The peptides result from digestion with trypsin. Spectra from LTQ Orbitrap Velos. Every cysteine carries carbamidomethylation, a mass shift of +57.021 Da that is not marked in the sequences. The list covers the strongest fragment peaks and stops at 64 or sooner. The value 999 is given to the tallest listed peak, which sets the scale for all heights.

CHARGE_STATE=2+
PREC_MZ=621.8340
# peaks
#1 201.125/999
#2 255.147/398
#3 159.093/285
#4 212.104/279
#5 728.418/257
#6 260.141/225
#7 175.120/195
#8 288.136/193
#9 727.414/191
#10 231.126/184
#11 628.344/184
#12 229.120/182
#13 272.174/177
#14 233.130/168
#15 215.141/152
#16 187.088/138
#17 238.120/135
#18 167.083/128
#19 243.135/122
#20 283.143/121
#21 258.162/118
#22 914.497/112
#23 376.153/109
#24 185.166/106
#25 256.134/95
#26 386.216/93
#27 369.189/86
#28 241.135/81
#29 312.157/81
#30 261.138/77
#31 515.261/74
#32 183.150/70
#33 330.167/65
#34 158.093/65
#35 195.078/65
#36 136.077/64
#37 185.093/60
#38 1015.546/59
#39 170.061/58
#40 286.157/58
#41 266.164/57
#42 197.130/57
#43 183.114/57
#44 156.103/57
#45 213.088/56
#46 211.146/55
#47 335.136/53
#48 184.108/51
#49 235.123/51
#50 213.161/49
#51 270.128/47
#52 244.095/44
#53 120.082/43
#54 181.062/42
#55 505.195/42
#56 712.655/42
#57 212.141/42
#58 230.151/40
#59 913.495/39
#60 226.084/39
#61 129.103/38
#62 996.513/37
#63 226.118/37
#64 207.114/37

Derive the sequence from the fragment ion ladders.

Charge 2+ and m/z 621.8340 put the neutral mass of the precursor at 1241.653 Da.

y ladder (C-terminus first), start = water + proton (19.018):
y1 175.120: +156.102 = R
y2 272.174: +97.054 = P
y3 386.216: +114.042 = N
y4 515.261: +129.045 = E
y5 628.344: +113.083 = L/I
y6 727.414: +99.070 = V
y7 913.495: +186.081 = W
Spacing between the final y ion and MH+: 329.17 = a gap, left open

Here is the b series, read from the N-terminus and starting from a proton (1.007):
b2 229.120: +228.113 = a gap that may be D + L/I, or E + V, or M + P (this step gives no order)
b3 330.167: +101.047 = T

The steps fix <gap 228.113>TWVLENPR, where a mass stands for residues that they leave open. Leu and Ile weigh the same, so both are written L.

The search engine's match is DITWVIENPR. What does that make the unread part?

228.113 Da is DI, whose residues add up to 228.111.
Peptide mass: 1241.640 Da (calculated).

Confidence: 99%
Peaks accounted for: y(1)-NH3 (158.093) | imm W (159.093) | y(1) (175.120) | internal NP-CO (184.108) | internal VI-CO (185.166) | internal IT-H2O (197.130) | a(2) (201.125) | internal NP (212.104) | internal VI (213.161) | internal IT (215.141) | internal EN-H2O (226.084) | b(2) (229.120) | internal IE (243.135) | internal EN (244.095) | y(2)-NH3 (255.147) | internal WV-CO (258.162) | internal TW-CO (260.141) | y(2) (272.174) | internal WV (286.157) | internal TW (288.136) | b(3)-H2O (312.157) | b(3) (330.167) | y(3)-NH3 (369.189) | y(3) (386.216) | y(4) (515.261) | y(5) (628.344) | y(6) (727.414) | y(7) (913.495)